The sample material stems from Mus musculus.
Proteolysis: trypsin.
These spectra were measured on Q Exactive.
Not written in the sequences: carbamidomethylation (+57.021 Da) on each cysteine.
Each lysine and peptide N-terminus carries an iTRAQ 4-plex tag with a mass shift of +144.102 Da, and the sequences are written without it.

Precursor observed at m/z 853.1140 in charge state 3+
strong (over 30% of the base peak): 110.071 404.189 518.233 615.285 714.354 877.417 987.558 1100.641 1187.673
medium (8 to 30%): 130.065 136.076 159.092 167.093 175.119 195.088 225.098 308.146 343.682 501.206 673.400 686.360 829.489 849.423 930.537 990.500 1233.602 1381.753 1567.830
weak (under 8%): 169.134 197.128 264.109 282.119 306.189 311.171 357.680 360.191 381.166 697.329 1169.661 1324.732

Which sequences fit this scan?
SGDNPVYIWGHSLGTGVATNLVR
Estimated probability: 99%
Other possibilities: none found

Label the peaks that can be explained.
175.119 y1, 673.400 y6, 829.489 y8, 930.537 y9, 987.558 y10, 1100.641 y11, 1187.673 y12, 1324.732 y13, 1381.753 y14, 1567.830 y15, 404.189 b3, 518.233 b4, 615.285 b5, 714.354 b6, 877.417 b7, 990.500 b8, 1233.602 b10, 1169.661 y12-H2O, 501.206 b4-NH3, 697.329 b6-NH3, 686.360 a6, 849.423 a7, 167.093 internal GH-CO, 169.134 internal PV-CO, 195.088 internal GH, 197.128 internal PV, 225.098 internal HS, 264.109 internal GHS-H2O, 282.119 internal GHS, 311.171 internal NPV, 360.191 internal PVY, 381.166 internal WGH, 110.071 immonium H, 136.076 immonium Y, 159.092 immonium W

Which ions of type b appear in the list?
b3, b4, b5, b6, b7, b8 and b10.

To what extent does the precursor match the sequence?
The error is -0.2 ppm relative to the theoretical m/z of 853.1142.

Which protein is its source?
Lysophosphatidylserine lipase ABHD12 (Abhd12, Q99LR1), residues 235 to 257.